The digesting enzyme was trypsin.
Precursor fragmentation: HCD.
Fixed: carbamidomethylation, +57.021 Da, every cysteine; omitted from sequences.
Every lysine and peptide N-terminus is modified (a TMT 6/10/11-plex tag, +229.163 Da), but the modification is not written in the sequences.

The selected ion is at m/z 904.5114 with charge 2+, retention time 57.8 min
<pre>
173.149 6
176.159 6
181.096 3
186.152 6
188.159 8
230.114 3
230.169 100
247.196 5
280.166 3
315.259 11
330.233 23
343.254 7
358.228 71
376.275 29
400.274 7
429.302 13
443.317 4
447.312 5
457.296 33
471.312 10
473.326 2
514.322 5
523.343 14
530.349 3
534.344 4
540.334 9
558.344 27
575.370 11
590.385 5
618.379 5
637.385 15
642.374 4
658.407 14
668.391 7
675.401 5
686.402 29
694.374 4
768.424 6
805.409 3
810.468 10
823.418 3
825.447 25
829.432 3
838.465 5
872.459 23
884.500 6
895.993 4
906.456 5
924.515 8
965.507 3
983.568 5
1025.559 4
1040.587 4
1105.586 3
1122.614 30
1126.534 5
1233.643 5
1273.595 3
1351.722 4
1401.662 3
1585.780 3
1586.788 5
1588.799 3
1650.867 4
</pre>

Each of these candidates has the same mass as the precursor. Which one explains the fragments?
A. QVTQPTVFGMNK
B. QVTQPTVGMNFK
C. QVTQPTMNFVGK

The answer is B.

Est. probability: 99%
What each peak is: 376.28 [y1], 523.34 [y2], 637.39 [y3], 768.42 [y4], 825.45 [y5], 924.52 [y6], 1025.56 [y7], 1122.61 [y8], 1351.72 [y10], 358.23 [b1], 457.30 [b2], 558.34 [b3], 686.40 [b4], 884.50 [b6], 983.57 [b7], 1040.59 [b8], 1105.59 [y8-NH3], 1233.64 [y9-NH3], 540.33 [b3-H2O], 668.39 [b4-H2O], 330.23 [a1], 429.30 [a2], 530.35 [a3], 658.41 [a4], 895.99 [p-NH3++], 230.11 [internal-TQ], 230.17 [whole tag]